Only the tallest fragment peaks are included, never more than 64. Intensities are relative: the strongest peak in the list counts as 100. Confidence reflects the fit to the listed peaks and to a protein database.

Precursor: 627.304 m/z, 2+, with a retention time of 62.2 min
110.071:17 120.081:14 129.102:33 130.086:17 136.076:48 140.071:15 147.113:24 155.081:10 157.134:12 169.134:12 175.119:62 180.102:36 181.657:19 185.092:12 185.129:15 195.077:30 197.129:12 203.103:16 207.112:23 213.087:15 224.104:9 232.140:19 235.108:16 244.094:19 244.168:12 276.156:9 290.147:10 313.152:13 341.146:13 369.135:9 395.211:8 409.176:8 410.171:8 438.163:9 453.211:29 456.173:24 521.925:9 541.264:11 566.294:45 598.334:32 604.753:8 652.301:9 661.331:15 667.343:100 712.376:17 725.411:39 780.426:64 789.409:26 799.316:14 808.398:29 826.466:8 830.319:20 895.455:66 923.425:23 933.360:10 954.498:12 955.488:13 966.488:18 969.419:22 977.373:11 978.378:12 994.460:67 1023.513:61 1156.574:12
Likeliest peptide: ETGADLTLYDR
Probability: 0.99
Mods: none
Calculated mass: 1252.5935 Da
Share of listed intensity explained: 41%
Backbone bonds with an ion: 9 of 10
Peak labels: {"175.119": "y(1)", "290.147": "y(2)", "453.211": "y(3)", "566.294": "y(4)", "667.343": "y(5)", "780.426": "y(6)", "895.455": "y(7)", "966.488": "y(8)", "1023.513": "y(9)", "213.087": "b(2)-H2O", "341.146": "b(4)-H2O", "456.173": "b(5)-H2O", "203.103": "a(2)", "244.094": "GAD internal", "136.076": "Imm-Y"}
Probable second peptide in the scan: IM[Oxidation]ADFNVTDGR/2 at m/z 627.79, with y(2) 232.140, y(6) 661.331, y(7) 808.398, y(8) 923.425, y(9) 994.460

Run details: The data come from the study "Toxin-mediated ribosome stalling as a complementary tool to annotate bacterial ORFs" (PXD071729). The analysed material came from Mycobacterium tuberculosis H37Rv. Digestion was done with trypsin. Measurements were performed with Orbitrap Eclipse as the instrument.